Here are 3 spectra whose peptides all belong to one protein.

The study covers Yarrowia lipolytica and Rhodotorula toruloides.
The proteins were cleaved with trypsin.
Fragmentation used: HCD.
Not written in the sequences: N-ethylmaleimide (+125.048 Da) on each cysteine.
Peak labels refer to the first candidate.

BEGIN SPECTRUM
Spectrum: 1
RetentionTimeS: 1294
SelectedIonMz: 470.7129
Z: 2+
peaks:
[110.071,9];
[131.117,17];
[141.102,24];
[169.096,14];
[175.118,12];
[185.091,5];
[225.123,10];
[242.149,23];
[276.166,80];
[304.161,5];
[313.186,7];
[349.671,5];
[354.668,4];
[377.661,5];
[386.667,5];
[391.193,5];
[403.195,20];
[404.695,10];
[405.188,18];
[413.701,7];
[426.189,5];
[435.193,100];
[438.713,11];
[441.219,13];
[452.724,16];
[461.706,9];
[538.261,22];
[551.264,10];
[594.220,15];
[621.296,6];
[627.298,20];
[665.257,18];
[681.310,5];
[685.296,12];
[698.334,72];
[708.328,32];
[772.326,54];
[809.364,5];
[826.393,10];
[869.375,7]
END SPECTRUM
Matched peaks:
141.102 → a2
169.096 → b2
175.118 → y1
185.091 → internal PS
276.166 → y2
354.668 → y6-CH4SO(2+)
377.661 → y6-H2O(2+)
386.667 → y6(2+)
391.193 → y3
403.195 → y7-CH4SO(2+)
426.189 → y7-H2O(2+)
435.193 → y7(2+)
438.713 → p-CH4SO(2+)
461.706 → p-H2O(2+)
538.261 → y4
594.220 → internal PSM(ox)FD
621.296 → y5-CH4SO
665.257 → b6
685.296 → y5
708.328 → y6-CH4SO
772.326 → y6
869.375 → y7
Rank 1: APSM(ox)FDTR (99%)
Another precursor seems to contribute: LQAWHER [z=2] - b2 242.149, y2 304.161, b3 313.186, y3 441.219, y4 627.298, y5 698.334, y6 826.393

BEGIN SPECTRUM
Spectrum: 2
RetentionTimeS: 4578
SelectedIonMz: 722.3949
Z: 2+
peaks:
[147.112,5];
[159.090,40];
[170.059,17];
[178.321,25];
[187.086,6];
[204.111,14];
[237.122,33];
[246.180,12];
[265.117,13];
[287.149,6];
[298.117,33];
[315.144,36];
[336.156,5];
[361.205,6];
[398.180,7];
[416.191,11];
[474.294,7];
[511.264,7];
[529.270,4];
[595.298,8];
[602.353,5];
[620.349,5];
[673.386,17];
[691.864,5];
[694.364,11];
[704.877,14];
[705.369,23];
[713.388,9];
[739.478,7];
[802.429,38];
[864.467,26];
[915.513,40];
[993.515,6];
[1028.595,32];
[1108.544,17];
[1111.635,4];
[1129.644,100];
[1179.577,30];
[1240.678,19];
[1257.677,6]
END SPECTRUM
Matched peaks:
147.112 → y1
159.090 → imm W
246.180 → y2
287.149 → a2
298.117 → b2-NH3
315.144 → b2
361.205 → y3
398.180 → b3-H2O
416.191 → b3
474.294 → y4
511.264 → b4-H2O
529.270 → b4
602.353 → y5
620.349 → y11-H2O(2+)
673.386 → y6
713.388 → p-H2O(2+)
802.429 → y7
915.513 → y8
1028.595 → y9
1111.635 → y10-H2O
1129.644 → y10
1240.678 → y11-NH3
Rank 1: WQTLIEAQLDVK (99%)
Another precursor seems to contribute: TYADEGLVSFWR [z=2] - b2 265.117, b3 336.156, y4 595.298, y5 694.364, y7 864.467, y8 993.515, y9 1108.544, y10 1179.577

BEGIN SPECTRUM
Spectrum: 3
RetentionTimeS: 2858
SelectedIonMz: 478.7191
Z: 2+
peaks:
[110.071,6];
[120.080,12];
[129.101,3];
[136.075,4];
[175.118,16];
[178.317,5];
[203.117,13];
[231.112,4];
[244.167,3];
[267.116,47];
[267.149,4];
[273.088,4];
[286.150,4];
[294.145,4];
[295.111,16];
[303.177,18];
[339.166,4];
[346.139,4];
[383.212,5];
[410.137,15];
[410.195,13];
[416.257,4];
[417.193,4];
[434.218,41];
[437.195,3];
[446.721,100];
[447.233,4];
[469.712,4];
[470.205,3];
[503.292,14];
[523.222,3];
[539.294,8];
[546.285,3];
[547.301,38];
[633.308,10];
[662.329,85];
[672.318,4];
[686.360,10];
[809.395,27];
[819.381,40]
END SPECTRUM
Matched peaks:
120.080 → imm F
175.118 → y1
231.112 → b2-CH4SO
267.116 → a2
286.150 → y2-NH3
295.111 → b2
303.177 → y2
346.139 → b3-CH4SO
410.137 → b3
417.193 → y3-NH3
434.218 → y3
446.721 → p-CH4SO(2+)
469.712 → p-H2O(2+)
470.205 → p-NH3(2+)
523.222 → b4
547.301 → y4
662.329 → y5
809.395 → y6
Rank 1: M(ox)FDIMQR (99%)
Another precursor seems to contribute: RPDGLFLSYAHR [z=3] - y3 383.212, b5 539.294, y5 633.308, b6 686.360

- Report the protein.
  Small ribosomal subunit protein eS1 (RPS1, A0A511K9V3, Rhodotorula toruloides).

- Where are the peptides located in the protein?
  APSMFDTR (1017-1024), WQTLIEAQLDVK (1100-1111), MFDIMQR (1151-1157).

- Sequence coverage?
  Sequence coverage: 27/1237 residues, 2%.